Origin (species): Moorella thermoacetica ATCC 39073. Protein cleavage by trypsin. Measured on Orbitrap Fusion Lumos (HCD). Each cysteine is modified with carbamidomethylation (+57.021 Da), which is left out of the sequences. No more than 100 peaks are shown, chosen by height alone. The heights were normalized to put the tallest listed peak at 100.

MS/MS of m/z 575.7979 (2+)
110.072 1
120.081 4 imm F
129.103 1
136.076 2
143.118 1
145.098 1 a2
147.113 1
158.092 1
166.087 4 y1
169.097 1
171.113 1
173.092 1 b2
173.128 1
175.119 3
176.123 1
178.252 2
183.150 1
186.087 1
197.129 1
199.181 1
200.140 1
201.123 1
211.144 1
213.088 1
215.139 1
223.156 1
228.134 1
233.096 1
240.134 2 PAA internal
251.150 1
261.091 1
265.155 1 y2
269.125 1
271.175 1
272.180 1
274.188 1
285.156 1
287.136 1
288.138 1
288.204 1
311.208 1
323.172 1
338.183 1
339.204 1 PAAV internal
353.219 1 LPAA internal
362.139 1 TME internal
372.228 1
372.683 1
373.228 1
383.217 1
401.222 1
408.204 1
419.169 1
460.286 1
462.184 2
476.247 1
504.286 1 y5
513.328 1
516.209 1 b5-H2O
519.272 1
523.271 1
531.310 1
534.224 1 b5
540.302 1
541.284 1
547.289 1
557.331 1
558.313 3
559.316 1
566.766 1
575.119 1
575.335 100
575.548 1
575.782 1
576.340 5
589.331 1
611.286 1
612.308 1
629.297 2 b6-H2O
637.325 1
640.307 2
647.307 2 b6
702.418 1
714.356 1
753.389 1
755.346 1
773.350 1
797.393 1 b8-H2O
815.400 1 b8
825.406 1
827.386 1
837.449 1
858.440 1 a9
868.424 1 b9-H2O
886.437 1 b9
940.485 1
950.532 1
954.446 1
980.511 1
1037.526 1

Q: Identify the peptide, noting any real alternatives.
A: TATMELPAAVF (99%)

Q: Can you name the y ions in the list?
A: y1, y2 and y5.